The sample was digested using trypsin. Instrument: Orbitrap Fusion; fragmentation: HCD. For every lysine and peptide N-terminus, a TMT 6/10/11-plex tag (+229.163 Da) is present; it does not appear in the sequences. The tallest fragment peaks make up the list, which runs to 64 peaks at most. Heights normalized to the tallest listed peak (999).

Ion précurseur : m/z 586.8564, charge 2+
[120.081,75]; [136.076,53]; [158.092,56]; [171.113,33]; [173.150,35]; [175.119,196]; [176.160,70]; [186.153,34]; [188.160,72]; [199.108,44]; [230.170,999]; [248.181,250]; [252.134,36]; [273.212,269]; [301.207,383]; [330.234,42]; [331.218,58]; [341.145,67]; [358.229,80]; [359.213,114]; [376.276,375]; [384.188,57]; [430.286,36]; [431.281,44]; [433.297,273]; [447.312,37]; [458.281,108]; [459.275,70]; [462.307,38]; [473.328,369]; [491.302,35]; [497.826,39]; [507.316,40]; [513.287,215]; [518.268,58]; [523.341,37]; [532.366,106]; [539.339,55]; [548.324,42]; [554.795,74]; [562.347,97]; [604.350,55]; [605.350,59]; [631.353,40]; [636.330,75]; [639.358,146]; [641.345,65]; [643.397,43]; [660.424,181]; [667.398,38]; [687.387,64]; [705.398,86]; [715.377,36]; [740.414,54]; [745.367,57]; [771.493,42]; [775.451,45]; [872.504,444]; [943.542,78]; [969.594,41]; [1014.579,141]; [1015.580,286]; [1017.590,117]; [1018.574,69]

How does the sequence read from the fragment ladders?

The precursor, m/z 586.8564 with charge state 2+, has neutral mass 1171.698 Da.

Reading the y ions from the C-terminus, with water plus a proton (19.018) as the start:
y1 376.276: +357.258 = K(+229.16)
y2 433.297: +57.021 = G
y3 532.366: +99.069 = V
y4 660.424: +128.058 = Q
y5 775.451: +115.027 = D
y6 872.504: +97.053 = P
Remaining mass between the last y ion and MH+: 300.20 = A with the terminal +229.16

b-ion ladder, read starting at the N-terminus, from a single proton (1.007):
b1 301.207: +300.200 = A with the terminal +229.16
b3 513.287: +212.080 = a gap, perhaps D + P
b4 641.345: +128.058 = Q
b5 740.414: +99.069 = V
Gap between the last b ion and the whole peptide (MH+, less water): 414.28 = a gap, perhaps G + K(+229.16)

The peptide that matches is APDQVGK, with a calculated mass of 1171.697 Da.

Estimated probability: 0.99
Peak assignments: 230.170 is whole tag, 872.504 is y6, 301.207 is b1, 376.276 is y1, 433.297 is y2, 273.212 is a1, 513.287 is b3, 660.424 is y4, 532.366 is y3, 341.145 is int PDQ, 641.345 is b4, 740.414 is b5, 775.451 is y5, 643.397 is y4-NH3